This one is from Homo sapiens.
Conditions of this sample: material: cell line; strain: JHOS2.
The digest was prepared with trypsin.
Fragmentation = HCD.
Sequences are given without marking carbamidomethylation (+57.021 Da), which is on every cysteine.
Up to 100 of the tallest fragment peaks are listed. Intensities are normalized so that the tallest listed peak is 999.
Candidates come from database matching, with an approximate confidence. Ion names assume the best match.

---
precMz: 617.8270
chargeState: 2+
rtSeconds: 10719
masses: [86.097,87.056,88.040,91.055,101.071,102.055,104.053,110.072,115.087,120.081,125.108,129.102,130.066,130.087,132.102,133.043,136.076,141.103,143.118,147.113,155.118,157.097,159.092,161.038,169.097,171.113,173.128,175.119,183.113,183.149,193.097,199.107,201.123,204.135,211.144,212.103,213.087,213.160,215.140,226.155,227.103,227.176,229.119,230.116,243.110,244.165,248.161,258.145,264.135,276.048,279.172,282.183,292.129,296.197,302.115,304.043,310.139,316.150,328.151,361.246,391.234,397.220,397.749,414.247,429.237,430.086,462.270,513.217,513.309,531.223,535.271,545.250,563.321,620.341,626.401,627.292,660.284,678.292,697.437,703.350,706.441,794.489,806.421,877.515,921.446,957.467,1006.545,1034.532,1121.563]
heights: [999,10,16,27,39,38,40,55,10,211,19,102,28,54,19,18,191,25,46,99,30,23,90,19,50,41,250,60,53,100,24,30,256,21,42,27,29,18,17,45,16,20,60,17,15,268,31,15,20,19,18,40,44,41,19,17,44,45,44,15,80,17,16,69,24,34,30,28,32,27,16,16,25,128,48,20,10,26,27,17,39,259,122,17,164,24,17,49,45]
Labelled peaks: 147.113 is y1; 244.165 is y2; 391.234 is y3; 462.270 is y4; 563.321 is y5; 620.341 is y6; 806.421 is y7; 921.446 is y8; 1034.532 is y9; 1121.563 is y10; 201.123 is b2; 429.237 is b4; 129.102 is y1-H2O; 130.087 is y1-NH3; 226.155 is y2-H2O; 183.113 is b2-H2O; 296.197 is b3-H2O; 173.128 is a2; 212.103 is GTA-H2O internal; 229.119 is ID internal; 230.116 is GTA internal; 302.115 is DW internal; 316.150 is SID internal; 86.097 is imm(L/I); 88.040 is imm(D); 120.081 is imm(F); 159.092 is imm(W)
Top candidate: LSIDWGTAFPK
How sure: secure
Mods: none
Calculated monoisotopic mass: 1233.6394 Da
Intensity explained: 60%
Backbone bonds with an ion: 10 of 10
Protein match: 2-(3-amino-3-carboxypropyl)histidine synthase subunit 1 (DPH1, Q9BZG8)
Residues: 345-355
Protein's organism: Homo sapiens
Neutral mass: 1233.639 Da
Stretches of unproven order: none